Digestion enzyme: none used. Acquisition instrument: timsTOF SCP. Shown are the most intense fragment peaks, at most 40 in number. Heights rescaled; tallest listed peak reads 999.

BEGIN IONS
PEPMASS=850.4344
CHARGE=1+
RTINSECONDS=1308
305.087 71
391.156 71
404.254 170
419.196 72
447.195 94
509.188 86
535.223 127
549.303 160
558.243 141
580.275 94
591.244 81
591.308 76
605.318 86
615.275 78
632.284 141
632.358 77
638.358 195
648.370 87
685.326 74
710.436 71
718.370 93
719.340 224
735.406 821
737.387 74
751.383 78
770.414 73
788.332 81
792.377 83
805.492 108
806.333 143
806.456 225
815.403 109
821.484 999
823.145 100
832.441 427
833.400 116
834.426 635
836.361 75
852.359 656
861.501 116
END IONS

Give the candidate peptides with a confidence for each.
DPYASGKI
Estimated confidence: fairly high, 95%
Could also be: none in contention

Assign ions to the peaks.
404.254 is y4+; 638.358 is y6+; 735.406 is y7+; 447.195 is b4+; 591.244 is b6+; 719.340 is b7+; 718.370 is y7-NH3+; 419.196 is a4+; 832.441 is precursor-H2O+; 833.400 is precursor-NH3+